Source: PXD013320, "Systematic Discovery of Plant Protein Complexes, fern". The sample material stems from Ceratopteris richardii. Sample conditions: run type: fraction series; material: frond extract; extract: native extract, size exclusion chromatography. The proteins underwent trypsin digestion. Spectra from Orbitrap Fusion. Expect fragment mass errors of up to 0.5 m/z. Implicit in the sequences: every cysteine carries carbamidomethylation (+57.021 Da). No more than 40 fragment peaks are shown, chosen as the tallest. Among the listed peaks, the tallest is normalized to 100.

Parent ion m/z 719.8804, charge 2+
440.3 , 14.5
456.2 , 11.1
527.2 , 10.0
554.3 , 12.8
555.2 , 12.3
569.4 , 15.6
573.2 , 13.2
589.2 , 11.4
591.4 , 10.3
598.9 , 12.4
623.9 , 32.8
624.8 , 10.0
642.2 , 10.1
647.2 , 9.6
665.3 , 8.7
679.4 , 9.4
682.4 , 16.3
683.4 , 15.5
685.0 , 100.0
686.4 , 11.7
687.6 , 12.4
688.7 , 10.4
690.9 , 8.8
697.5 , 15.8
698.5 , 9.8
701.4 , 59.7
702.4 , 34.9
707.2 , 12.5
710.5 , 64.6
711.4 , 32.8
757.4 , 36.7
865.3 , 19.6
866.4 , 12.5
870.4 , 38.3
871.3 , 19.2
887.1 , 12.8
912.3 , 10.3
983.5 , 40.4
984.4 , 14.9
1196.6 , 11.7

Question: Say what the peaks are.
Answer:
y4	440.3
y5 +S	527.2
y6 +D	642.2
y7 +D	757.4
y8 +L	870.4
y9 +L	983.5
y11 +NV	1196.6
y11^2+	598.9
b4	456.2
b5 +L	569.4
b6 +L	682.4
b8 +DD	912.3
b6-NH3	665.3
p-H2O^2+	710.5
y8 isotope	871.3
y9 isotope	984.4

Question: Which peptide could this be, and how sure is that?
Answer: LENVLLDDSPAPR (confidence 99%)